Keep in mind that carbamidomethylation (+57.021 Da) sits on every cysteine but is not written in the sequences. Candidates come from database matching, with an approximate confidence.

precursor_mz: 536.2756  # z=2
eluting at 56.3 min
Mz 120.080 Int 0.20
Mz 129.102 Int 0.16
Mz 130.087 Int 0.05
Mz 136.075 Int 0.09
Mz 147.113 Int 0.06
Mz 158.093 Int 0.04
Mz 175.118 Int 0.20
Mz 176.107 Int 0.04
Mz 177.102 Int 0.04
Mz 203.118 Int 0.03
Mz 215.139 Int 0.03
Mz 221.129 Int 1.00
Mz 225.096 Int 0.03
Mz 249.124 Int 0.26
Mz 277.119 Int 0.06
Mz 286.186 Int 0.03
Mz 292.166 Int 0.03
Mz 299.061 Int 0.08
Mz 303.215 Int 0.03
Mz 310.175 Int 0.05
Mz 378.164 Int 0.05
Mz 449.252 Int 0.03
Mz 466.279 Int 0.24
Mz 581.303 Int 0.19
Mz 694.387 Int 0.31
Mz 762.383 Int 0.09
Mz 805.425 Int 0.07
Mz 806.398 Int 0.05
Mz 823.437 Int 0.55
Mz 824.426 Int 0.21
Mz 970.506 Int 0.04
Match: TFELDYKR (confidence 99%)
Backbone bonds with an ion: 7 of 7
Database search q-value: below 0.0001
Protein: Beta-galactosidase (Glb1, A6I3N5)
Location: 32-39
Species: Rattus norvegicus
Measured neutral mass: 1070.537 Da
Peaks accounted for:
Mz 120.080 Int 0.20 = Imm-F
Mz 129.102 Int 0.16 = none
Mz 130.087 Int 0.05 = none
Mz 136.075 Int 0.09 = Imm-Y
Mz 147.113 Int 0.06 = none
Mz 158.093 Int 0.04 = y1-NH3
Mz 175.118 Int 0.20 = y1
Mz 176.107 Int 0.04 = none
Mz 177.102 Int 0.04 = none
Mz 203.118 Int 0.03 = none
Mz 215.139 Int 0.03 = none
Mz 221.129 Int 1.00 = a2
Mz 225.096 Int 0.03 = none
Mz 249.124 Int 0.26 = b2
Mz 277.119 Int 0.06 = int FE
Mz 286.186 Int 0.03 = y2-NH3
Mz 292.166 Int 0.03 = int YK
Mz 299.061 Int 0.08 = none
Mz 303.215 Int 0.03 = y2
Mz 310.175 Int 0.05 = none
Mz 378.164 Int 0.05 = b3
Mz 449.252 Int 0.03 = y3-NH3
Mz 466.279 Int 0.24 = y3
Mz 581.303 Int 0.19 = y4
Mz 694.387 Int 0.31 = y5
Mz 762.383 Int 0.09 = none
Mz 805.425 Int 0.07 = y6-H2O
Mz 806.398 Int 0.05 = y6-NH3
Mz 823.437 Int 0.55 = y6
Mz 824.426 Int 0.21 = none
Mz 970.506 Int 0.04 = y7

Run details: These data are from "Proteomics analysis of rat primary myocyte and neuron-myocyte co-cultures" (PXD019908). The sample is from Rattus norvegicus. Digest: trypsin. Which instrument? Q Exactive.